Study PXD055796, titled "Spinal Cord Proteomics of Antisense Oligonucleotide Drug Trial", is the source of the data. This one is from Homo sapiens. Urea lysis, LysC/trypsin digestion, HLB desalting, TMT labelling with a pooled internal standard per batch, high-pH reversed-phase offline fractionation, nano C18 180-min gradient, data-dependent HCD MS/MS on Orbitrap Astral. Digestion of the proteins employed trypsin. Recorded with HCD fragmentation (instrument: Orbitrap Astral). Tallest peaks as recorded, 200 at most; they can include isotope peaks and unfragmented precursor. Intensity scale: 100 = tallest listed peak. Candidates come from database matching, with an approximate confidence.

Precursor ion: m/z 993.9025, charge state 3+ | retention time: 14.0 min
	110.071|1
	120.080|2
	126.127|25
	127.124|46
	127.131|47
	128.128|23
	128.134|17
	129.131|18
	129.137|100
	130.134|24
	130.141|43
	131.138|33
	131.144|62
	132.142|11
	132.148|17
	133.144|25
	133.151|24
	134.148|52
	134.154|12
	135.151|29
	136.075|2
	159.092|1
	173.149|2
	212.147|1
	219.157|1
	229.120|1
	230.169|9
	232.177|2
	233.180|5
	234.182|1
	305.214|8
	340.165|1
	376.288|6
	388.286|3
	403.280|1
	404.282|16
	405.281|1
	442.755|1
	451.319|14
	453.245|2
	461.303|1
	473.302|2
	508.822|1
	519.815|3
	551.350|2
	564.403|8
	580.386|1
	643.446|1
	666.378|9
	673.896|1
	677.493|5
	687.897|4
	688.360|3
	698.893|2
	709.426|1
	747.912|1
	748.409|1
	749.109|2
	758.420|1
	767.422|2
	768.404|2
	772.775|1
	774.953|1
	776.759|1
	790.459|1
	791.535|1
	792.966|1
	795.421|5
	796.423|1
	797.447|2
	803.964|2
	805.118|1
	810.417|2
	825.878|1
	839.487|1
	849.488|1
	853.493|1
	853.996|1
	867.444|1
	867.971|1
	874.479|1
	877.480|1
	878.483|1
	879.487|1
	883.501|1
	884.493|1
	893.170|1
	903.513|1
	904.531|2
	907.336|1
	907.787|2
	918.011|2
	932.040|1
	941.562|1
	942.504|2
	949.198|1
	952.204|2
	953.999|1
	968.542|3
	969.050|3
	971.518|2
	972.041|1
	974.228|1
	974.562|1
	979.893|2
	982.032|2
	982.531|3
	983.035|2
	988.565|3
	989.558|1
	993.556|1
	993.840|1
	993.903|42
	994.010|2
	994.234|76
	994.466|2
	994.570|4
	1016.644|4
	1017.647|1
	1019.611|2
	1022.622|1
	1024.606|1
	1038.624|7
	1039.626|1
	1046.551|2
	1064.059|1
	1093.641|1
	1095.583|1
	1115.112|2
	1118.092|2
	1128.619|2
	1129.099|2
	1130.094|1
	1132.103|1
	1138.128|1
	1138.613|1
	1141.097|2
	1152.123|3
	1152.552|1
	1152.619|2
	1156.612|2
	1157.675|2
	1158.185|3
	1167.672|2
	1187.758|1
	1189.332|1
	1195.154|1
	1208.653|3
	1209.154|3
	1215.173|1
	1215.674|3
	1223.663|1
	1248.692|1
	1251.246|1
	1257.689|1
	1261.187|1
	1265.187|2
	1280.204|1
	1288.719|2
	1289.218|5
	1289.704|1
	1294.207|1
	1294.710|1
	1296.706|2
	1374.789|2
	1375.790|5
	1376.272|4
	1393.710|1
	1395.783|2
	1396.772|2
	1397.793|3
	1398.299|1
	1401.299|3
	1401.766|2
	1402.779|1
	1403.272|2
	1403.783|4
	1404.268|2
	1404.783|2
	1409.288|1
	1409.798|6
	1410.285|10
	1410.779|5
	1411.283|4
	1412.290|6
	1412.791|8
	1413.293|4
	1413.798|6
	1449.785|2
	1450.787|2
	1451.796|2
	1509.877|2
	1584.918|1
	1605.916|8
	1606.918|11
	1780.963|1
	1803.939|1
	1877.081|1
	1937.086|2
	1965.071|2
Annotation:
451.319 → y1 +K[TMTpro]
564.403 → y2 +I
677.493 → y3 +L
791.535 → y4 +N
1016.644 → y6 +PQ
508.822 → y6²⁺
1167.672 → y7 +E[Cation:Na]
1296.706 → y8 +E
1395.783 → y9 +V
1605.916 → y11 +PL
1019.611 → y12²⁺ +K[TMTpro]
1157.675 → y14²⁺ +EF
1215.173 → y15²⁺ +D
1288.719 → y16²⁺ +F
404.282 → b1 +[TMTpro]-V
551.350 → b2 +F
666.378 → b3 +D
795.421 → b4 +E
942.504 → b5 +F
1374.789 → b6 +K[TMTpro]
687.897 → b6²⁺
1584.918 → b8 +PL
792.966 → b8²⁺
982.531 → b11²⁺ +VEE[Cation:Na]
1152.123 → b14²⁺ +PQN
1208.653 → b15²⁺ +L
1265.187 → b16²⁺ +I
1280.204 → y16-NH3²⁺
376.288 → a1
767.422 → a4
993.903 → precursor³⁺
453.245 → int. PQNL
643.446 → int. K[TMTpro]PL
120.080 → immonium F
305.214 → tag ion
126.127 → tag reporter
127.124 → tag reporter
127.131 → tag reporter
128.128 → tag reporter
128.134 → tag reporter
129.131 → tag reporter
129.137 → tag reporter
130.134 → tag reporter
130.141 → tag reporter
131.138 → tag reporter
131.144 → tag reporter
132.142 → tag reporter
132.148 → tag reporter
133.144 → tag reporter
133.151 → tag reporter
134.148 → tag reporter
134.154 → tag reporter
135.151 → tag reporter
796.423 → b4 13C
983.035 → b11²⁺ 13C
994.234 → precursor³⁺ 13C
994.570 → precursor³⁺ 13C2
1017.647 → y6 13C
1152.619 → b14²⁺ 13C
1158.185 → y14²⁺ 13C
1209.154 → b15²⁺ 13C
1606.918 → y11 13C
Leading candidate: [TMTpro]-VFDEFK[TMTpro]PLVEEPQNLIK[TMTpro] plus a sodium ion in place of a proton (+21.982 Da), site not determined
Confidence in the match: fairly high
Measured neutral mass: 2978.686 Da